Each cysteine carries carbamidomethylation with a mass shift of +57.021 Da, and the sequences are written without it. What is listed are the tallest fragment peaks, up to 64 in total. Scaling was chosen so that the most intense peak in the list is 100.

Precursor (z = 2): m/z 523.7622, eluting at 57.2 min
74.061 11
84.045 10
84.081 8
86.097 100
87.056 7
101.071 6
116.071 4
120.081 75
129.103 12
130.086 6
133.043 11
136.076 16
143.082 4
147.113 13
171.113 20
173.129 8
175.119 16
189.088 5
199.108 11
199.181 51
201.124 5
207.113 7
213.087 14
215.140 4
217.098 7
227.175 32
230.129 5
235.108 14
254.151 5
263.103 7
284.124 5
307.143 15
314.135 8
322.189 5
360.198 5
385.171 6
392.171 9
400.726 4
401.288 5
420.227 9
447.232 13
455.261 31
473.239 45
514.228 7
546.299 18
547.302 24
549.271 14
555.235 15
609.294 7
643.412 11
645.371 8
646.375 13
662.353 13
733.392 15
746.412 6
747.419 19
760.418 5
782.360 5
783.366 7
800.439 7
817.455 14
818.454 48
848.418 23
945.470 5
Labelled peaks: 147.113 = y1 +K, 307.143 = y2 +C, 420.227 = y3 +L, 549.271 = y4 +E, 662.353 = y5 +I, 733.392 = y6 +A, 848.418 = y7 +D, 945.470 = y8 +P, 473.239 = y8++, 199.108 = b2 +TP, 314.135 = b3 +D, 385.171 = b4 +A, 129.103 = y1-H2O, 130.086 = y1-NH3, 74.061 = a1, 171.113 = a2, 284.124 = internal PDA, 84.045 = imm(E-H2O), 84.081 = imm(K-NH3), 86.097 = imm(L/I), 133.043 = imm(C(cam))
Putative peptide: TPDAIELCK
Posterior probability: 99%
Theoretical neutral mass: 1045.5114 Da; Mass error: -1.5 ppm; Matched intensity: 38%; Bond coverage: 8 of 8; Organism: Mus musculus; Neutral mass: 1045.510 Da; Residues the ladder does not order: none
Probably mixed in: LLATVVSGQR (2+), giving 175.119 = y1, 227.175 = b2, 360.198 = y3, 447.232 = y4, 546.299 = y5, 645.371 = y6, 746.412 = y7, 817.455 = y8

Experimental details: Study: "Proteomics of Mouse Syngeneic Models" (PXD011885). Organism: Mus musculus. The protease here was trypsin. Acquired on Q Exactive with HCD.